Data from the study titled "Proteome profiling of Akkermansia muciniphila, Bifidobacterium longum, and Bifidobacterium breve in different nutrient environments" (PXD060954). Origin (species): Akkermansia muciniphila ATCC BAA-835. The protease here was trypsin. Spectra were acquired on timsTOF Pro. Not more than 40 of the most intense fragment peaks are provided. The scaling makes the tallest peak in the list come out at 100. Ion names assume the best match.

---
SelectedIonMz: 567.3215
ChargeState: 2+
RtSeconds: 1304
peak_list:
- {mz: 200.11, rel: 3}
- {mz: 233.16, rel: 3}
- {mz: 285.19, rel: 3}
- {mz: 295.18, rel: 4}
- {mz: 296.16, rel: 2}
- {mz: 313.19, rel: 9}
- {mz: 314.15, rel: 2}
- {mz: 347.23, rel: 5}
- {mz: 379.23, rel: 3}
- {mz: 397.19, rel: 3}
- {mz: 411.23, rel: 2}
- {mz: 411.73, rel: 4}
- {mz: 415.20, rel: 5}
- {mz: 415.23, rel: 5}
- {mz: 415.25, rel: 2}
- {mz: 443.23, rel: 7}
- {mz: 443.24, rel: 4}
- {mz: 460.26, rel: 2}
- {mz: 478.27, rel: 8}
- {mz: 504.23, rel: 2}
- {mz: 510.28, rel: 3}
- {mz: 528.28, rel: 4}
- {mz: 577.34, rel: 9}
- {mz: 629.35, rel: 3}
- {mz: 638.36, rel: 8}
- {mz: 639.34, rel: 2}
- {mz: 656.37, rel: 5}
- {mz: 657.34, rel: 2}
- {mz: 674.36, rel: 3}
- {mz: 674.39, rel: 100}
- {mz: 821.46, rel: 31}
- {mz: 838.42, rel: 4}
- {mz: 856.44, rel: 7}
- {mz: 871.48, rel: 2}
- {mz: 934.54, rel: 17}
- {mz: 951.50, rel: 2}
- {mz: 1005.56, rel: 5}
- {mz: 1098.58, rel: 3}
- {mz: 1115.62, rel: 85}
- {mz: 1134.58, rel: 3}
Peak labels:
* 347.23 = y3 +SIK
* 478.27 = y4 +M
* 577.34 = y5 +V
* 674.39 = y6 +P
* 821.46 = y7 +F
* 411.23 = y7++
* 934.54 = y8 +L
* 1005.56 = y9 +A
* 200.11 = b2 +QA
* 313.19 = b3 +L
* 460.26 = b4 +F
* 656.37 = b6 +PV
* 295.18 = b3-H2O
* 296.16 = b3-NH3
* 443.23 = b4-NH3
* 638.36 = b6-H2O
* 639.34 = b6-NH3
* 856.44 = b8-H2O
* 285.19 = a3
* 415.20 = PVMS internal
* 528.28 = PVMSI internal
Match: QALFPVMSIK (prob. 0.99)
Theoretical neutral mass: 1132.6315 Da; Explained intensity: 63%; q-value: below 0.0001; Source protein: inorganic diphosphatase (Amuc_1225, B2URG5); Position in protein: 293-302; Organism: Akkermansia muciniphila; Neutral mass: 1132.628 Da